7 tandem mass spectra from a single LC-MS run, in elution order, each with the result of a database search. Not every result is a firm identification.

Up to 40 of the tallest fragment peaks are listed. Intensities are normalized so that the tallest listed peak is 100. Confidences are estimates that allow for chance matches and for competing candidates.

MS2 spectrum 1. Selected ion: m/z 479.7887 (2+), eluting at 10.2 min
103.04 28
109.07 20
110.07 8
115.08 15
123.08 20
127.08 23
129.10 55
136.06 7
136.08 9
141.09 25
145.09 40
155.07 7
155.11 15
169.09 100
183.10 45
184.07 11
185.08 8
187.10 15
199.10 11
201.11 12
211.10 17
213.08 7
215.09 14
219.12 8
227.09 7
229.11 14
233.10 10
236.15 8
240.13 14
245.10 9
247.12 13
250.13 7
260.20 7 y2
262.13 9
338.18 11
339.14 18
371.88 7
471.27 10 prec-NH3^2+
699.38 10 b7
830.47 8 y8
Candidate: KGVSAQQKL
P(correct): 0.70
Other possibilities: n/a

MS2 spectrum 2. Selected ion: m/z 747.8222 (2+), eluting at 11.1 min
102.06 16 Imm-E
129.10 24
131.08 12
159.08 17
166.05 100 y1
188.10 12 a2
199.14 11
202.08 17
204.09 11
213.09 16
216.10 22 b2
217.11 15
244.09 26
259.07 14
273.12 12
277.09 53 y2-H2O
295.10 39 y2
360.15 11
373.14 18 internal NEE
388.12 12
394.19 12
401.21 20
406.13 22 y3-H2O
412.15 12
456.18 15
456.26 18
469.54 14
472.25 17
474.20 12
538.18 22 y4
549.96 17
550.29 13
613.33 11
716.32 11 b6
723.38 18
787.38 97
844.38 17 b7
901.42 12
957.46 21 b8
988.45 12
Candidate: NTEKNEQINEEM[Oxidation]
P(correct): 0.99
Other possibilities: n/a
Modifications: oxidation on M12
Protein's organism: Mus musculus
Stretches of unproven order: N1-T2, E3-E6, N9-E10

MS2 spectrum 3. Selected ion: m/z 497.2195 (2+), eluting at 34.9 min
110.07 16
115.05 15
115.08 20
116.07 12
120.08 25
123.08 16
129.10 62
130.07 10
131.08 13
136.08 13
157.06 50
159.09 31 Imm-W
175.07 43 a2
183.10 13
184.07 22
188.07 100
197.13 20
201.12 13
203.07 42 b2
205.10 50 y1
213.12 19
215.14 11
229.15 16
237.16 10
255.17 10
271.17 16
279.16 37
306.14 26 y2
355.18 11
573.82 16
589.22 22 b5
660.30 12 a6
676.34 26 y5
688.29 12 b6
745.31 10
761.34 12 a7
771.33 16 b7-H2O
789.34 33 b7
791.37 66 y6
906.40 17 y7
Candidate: SDDDRVTW
P(correct): 0.99
Other possibilities: n/a
Modifications: none
Stretches of unproven order: D4-R5

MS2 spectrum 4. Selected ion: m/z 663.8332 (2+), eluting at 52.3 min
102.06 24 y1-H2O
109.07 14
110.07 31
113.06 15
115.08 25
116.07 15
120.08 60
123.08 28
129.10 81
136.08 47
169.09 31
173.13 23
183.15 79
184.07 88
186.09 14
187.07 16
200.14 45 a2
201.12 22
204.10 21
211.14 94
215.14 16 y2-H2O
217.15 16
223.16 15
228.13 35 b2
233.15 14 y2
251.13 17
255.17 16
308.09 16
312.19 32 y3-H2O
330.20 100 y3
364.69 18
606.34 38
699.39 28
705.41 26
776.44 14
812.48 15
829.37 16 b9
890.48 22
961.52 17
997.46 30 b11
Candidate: NLGGSAVDDPAPLT
P(correct): 0.90
Other possibilities: n/a
Modifications: none
Protein's organism: Mus musculus
Stretches of unproven order: N1-L2, G3-D9, P10-A11, L13-T14

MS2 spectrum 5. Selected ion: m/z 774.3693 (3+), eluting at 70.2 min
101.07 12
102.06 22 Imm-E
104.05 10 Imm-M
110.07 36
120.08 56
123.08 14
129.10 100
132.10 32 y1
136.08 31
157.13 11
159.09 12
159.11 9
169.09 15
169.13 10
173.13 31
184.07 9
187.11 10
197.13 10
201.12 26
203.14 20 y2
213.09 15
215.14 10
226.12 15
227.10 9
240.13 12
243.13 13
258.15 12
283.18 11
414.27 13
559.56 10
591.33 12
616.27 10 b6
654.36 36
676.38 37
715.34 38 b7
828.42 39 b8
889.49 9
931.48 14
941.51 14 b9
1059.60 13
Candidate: RDESAGVILEDEEM[Oxidation]DGDKLAI
P(correct): 0.90
Other possibilities: n/a
Modifications: oxidation on M14
Protein's organism: Mus musculus
Stretches of unproven order: R1-G6, E10-L19

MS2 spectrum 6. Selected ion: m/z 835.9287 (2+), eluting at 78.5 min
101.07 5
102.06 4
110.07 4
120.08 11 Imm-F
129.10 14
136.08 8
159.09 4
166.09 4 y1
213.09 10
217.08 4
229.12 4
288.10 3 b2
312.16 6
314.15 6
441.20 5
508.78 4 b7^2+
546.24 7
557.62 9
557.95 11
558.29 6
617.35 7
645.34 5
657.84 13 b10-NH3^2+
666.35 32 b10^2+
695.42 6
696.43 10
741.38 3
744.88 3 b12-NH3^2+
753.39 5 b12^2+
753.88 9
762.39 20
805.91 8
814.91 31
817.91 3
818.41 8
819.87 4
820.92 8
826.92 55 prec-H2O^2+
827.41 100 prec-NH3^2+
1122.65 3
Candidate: [Acetyl]-MNFLRRRLSDSSF
P(correct): 0.90
Other possibilities: n/a
Modifications: acetylation on the N-terminus
Stretches of unproven order: M1-N2, F3-R7, L8-D10

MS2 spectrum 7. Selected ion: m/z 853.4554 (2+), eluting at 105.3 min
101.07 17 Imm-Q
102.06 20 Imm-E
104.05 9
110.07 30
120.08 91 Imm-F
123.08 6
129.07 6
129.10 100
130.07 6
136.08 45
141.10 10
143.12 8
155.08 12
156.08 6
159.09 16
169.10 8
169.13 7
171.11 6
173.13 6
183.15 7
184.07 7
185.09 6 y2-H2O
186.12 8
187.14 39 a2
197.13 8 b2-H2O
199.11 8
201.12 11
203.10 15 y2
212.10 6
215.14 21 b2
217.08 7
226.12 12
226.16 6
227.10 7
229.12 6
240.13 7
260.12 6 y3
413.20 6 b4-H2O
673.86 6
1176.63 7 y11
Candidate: TLESVFQELGKLTGPS
P(correct): 0.90
Other possibilities: n/a
Modifications: none
Protein's organism: Mus musculus
Stretches of unproven order: T1-L2, E3-V5, F6-T13, P15-S16

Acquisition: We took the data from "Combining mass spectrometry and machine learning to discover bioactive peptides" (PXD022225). Sample species: Mus musculus. The sample: material: brain; strain: C57BL/KS; genotype: Lepr db/+; health: lean control; time: age 15 weeks. Enzyme field: none; sample not digested. The fragmentation method was HCD.